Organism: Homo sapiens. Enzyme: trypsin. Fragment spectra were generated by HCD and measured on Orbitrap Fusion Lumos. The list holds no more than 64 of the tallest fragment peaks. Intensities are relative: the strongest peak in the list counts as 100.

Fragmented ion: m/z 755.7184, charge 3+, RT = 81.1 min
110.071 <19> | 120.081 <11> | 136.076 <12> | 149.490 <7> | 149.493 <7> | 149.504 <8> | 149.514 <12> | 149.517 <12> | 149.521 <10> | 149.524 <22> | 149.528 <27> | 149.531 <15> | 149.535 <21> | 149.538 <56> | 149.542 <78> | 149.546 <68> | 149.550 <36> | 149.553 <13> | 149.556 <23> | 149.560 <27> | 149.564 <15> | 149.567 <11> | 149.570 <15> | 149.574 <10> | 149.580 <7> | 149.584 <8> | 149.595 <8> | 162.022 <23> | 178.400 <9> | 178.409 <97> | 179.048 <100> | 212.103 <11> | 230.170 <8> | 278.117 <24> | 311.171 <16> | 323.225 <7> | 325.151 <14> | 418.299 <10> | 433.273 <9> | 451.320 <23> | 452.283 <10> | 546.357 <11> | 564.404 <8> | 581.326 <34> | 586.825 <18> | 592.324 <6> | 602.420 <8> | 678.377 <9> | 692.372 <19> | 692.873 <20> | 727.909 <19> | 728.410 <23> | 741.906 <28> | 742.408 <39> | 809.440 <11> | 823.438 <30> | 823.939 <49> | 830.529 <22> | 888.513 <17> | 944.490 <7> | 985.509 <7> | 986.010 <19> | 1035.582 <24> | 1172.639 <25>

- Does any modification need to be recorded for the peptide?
  Yes. On the peptide: a TMTpro tag on the N-terminus and carbamidomethylation on C17.

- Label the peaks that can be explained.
  y(1): 179.05
y(2): 278.12
b(1): 452.28
b(2): 581.33
b(3): 678.38
b(5): 888.51
b(6): 1035.58
b(7): 1172.64
b(7)²⁺: 586.83
b(9)²⁺: 692.37
b(10)²⁺: 741.91
b(11)²⁺: 823.44
b(15)-H2O²⁺: 985.51
b(15)-NH3²⁺: 986.01
int PNV: 311.17
int PPLFH: 592.32
imm(H): 110.07
imm(F): 120.08
imm(Y): 136.08
b(9)²⁺+i: 692.87
b(10)²⁺+i: 742.41
b(11)²⁺+i: 823.94

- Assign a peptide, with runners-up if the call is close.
  (+304.21)-FEPPLFHPNVYPSGTVC(+57.02) (confident, 99%)

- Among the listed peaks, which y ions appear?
  y1 and y2.

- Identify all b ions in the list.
  b1, b2, b3, b5, b6, b7, b9, b10 and b11.